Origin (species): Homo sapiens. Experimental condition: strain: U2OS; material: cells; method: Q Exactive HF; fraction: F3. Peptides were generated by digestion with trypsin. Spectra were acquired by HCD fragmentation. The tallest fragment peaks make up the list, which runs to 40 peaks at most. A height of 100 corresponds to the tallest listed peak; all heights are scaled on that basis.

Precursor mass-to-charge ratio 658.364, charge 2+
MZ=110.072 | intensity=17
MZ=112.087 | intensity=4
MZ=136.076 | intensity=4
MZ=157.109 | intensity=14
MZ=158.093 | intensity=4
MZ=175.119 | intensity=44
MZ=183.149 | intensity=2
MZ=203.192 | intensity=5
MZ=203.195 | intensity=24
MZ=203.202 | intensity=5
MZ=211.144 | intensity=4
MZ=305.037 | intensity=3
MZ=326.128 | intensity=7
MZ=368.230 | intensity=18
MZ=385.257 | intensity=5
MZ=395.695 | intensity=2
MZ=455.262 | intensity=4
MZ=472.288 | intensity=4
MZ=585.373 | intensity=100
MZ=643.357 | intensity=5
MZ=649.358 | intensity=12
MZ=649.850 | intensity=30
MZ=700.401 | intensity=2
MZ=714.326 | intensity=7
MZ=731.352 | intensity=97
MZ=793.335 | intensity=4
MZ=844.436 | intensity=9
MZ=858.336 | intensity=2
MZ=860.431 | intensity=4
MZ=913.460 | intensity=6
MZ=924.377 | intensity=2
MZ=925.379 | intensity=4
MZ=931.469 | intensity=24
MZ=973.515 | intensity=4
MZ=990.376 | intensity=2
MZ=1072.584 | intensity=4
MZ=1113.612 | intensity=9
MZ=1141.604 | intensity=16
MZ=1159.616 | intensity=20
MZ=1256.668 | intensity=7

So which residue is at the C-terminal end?
Arginine (R).

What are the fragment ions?
175.119 is y1 +R | 385.257 is y3 +PL | 472.288 is y4 +S | 585.373 is y5 +I | 700.401 is y6 +D | 860.431 is y7 +C[Carbamidomethyl] | 973.515 is y8 +I | 1072.584 is y9 +V | 1159.616 is y10 +S | 731.352 is b6 | 844.436 is b7 +I | 931.469 is b8 +S | 1141.604 is b10 +PL | 157.109 is y1-H2O | 158.093 is y1-NH3 | 368.230 is y3-NH3 | 455.262 is y4-NH3 | 714.326 is b6-NH3 | 913.460 is b8-H2O | 1113.612 is a10 | 649.358 is parent-H2O(2+) | 649.850 is parent-NH3(2+) | 183.149 is int(PL-CO) | 211.144 is int(PL) | 112.087 is imm. R-NH3

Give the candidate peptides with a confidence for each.
RSVIC[Carbamidomethyl]DISPLR - 99%

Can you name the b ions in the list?
b6, b7, b8 and b10.